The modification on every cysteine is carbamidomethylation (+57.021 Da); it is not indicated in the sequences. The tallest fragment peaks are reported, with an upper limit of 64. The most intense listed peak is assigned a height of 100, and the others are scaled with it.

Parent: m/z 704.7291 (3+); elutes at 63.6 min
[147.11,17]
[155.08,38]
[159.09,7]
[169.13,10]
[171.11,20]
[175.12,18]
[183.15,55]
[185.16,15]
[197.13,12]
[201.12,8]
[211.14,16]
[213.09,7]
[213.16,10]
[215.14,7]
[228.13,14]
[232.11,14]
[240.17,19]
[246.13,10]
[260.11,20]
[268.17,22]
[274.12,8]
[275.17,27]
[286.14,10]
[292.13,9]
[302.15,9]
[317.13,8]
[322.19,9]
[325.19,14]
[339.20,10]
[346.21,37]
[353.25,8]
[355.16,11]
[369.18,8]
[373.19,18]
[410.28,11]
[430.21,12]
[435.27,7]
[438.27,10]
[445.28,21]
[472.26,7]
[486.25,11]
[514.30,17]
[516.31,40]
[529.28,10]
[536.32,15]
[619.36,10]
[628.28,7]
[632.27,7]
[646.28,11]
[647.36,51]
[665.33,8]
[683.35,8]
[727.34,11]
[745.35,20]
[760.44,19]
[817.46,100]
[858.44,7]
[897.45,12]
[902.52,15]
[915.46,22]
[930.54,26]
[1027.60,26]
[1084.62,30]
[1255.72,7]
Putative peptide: IGDTVCVIGIGPIGLMAVAGAK
Certainty: near certain, 99%
Modifications: only the fixed ones
Monoisotopic mass: 2111.1483 Da
Mass error: +8.1 ppm
Cleavages seen: 18 of 21
Source protein: GroES-like protein (adh, C7G9D4)
Location: 166-187
Species: Roseburia intestinalis
Observed mass: 2111.165 Da
Order taken from the database: I1-G2, T4-V5, G20-A21
Peak identities: 817.46 y9, 183.15 internal-PI-CO, 647.36 y7, 516.31 y6, 155.08 internal-GP, 346.21 y4, 1084.62 y12, 275.17 y3, 930.54 y10, 1027.60 y11, 268.17 internal-IGP, 915.46 b9, 445.28 y5, 171.11 b2, 745.35 b7, 260.11 internal-VC, 760.44 y8, 373.19 internal-CVI, 514.30 y11++, 147.11 y1, 211.14 internal-PI, 185.16 internal-VI-CO, 325.19 internal-GIGP, 232.11 internal-VC-CO, 228.13 internal-GIG, 430.21 internal-CVIG, 897.45 b9-H2O, 727.34 b7-H2O, 486.25 b5, 646.28 b6, 286.14 b3, 619.36 y14-NH3++, 213.16 internal-VI, 302.15 internal-GLM, 201.12 y2-NH3, 369.18 b4-H2O, 628.28 b6-H2O, 472.26 internal-VCVI, 858.44 b8

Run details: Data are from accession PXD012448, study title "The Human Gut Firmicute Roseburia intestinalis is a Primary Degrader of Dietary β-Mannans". The sample derives from Roseburia intestinalis L1-82. Conditions of this sample: strain: L1-82; genome: PRJNA30005; medium: YCFA with 0.5% glucose; time: mid-exponential phase. The enzyme used for digestion was trypsin. MS instrument: Q Exactive | fragmentation: HCD.